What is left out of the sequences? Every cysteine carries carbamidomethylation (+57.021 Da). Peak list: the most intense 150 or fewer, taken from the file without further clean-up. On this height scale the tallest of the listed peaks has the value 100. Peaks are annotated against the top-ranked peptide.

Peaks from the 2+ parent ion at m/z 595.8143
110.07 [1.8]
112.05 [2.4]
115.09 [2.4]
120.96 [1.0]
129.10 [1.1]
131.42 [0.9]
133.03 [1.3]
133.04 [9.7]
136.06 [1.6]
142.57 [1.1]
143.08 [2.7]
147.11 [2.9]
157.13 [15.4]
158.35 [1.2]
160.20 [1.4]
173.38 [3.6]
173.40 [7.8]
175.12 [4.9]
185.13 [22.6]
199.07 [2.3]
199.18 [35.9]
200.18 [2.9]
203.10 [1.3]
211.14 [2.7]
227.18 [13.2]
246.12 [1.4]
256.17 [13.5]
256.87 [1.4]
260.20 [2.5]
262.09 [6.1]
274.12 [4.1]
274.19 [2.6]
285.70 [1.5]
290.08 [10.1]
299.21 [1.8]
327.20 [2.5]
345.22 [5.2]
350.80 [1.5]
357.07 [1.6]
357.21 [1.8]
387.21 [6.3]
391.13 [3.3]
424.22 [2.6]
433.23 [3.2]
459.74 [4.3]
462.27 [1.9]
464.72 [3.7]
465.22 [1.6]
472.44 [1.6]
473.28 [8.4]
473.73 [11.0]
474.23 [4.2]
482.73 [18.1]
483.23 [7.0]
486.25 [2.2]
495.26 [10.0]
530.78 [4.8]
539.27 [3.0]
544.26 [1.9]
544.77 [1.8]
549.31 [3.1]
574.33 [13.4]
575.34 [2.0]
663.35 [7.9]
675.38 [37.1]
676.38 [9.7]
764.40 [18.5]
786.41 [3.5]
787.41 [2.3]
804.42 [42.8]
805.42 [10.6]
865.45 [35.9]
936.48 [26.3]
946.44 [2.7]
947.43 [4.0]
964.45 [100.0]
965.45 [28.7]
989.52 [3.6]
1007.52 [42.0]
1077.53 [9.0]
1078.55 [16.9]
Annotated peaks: y1 +R = 175.12, y2 +V = 274.19, y3 +A = 345.22, y4 +Q = 473.28, y5 +T = 574.33, y6 +T = 675.38, y7 +E = 804.42, y8 +C = 964.45, y8++ = 482.73, y9 +L = 1077.53, y9++ = 539.27, b2 +LL = 227.18, b3 +C = 387.21, y7-H2O = 786.41, y8-H2O = 946.44, y8-NH3 = 947.43, y8-H2O++ = 473.73, a2 = 199.18, int TT = 203.10, int LC-CO = 246.12, int CE-CO = 262.09, int LC = 274.12, int CE = 290.08, int CET = 391.13, immonium C(cam) = 133.04, a2 isotope = 200.18, y8-H2O++ isotope = 474.23, y8++ isotope = 483.23, y5 isotope = 575.34, y6 isotope = 676.38, y7 isotope = 805.42, y8 isotope = 965.45
Assignment: LLCETTQAVR, probability 99%
Modifications: only the fixed ones
Molecular formula: C49H87N15O17S
Theoretical neutral mass: 1189.6125 Da
Bond coverage: 9 of 9
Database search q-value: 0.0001
Protein match: NADPH dehydrogenase (namA, A0A0D8FYZ3)
Residues: 207-216
Precursor neutral mass: 1189.614 Da
Probable second peptide in the scan: LAAATTNSAMIK/2 at m/z 596.32, with y1 = 147.11, b2 = 185.13, b3 = 256.17, y2 = 260.20, b4 = 327.20, y4 = 462.27, y5 = 549.31, y6 = 663.35, y7 = 764.40, y8 = 865.45, y9 = 936.48, y10 = 1007.52, y11 = 1078.55

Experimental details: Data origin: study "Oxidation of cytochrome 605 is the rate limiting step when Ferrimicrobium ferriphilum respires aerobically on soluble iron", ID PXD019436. Origin (species): Ferrimicrobium acidiphilum DSM 19497. The sample: run type: fraction series; strain: DSM 19497; material: cells; fraction: basic reverse phase fraction 08. Peptides were produced with trypsin as the protease. Acquired on Orbitrap Fusion with HCD.